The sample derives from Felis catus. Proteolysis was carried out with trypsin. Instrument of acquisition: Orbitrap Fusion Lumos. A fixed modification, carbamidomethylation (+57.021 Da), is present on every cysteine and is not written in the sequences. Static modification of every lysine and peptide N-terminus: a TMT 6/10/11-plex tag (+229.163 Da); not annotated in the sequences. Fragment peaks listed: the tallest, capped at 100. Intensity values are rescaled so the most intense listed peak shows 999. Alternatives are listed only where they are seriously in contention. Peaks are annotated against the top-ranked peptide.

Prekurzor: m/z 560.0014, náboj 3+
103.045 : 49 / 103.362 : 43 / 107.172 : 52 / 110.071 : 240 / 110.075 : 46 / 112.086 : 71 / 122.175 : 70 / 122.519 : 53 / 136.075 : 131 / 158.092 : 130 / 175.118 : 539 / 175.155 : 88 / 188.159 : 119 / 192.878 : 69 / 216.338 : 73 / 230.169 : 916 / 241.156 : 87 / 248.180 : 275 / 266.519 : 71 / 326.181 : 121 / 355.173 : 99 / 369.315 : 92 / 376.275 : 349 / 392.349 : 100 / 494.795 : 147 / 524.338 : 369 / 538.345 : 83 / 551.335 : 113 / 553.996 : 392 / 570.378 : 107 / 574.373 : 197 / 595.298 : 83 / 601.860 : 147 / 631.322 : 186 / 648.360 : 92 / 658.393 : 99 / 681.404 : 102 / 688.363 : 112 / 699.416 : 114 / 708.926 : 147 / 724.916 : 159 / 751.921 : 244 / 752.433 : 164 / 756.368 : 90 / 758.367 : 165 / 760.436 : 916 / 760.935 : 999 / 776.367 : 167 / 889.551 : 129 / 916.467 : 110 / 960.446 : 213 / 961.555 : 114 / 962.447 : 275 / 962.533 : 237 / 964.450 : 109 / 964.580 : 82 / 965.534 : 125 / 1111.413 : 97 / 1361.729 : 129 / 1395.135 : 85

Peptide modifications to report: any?
No modifications to list.

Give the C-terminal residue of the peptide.
R, that is, arginine.

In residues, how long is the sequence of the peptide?
Number of residues: 11.

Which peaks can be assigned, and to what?
- 175.118: y1 +R
- 524.338: y7^2+
- 681.404: y10^2+ +QAD
- 631.322: b4
- 494.795: b5^2+ +K
- 551.335: b6^2+ +L
- 601.860: b7^2+ +T
- 658.393: b8^2+ +L
- 708.926: b9^2+ +T
- 752.433: b10^2+ +S
- 158.092: y1-NH3
- 553.996: precursor-H2O^3+
- 112.086: imm(R-NH3)
- 230.169: cleaved tag

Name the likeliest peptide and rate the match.
SQADKLTLTSR
Estimated probability: 0.99

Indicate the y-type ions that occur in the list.
y1, y7 and y10.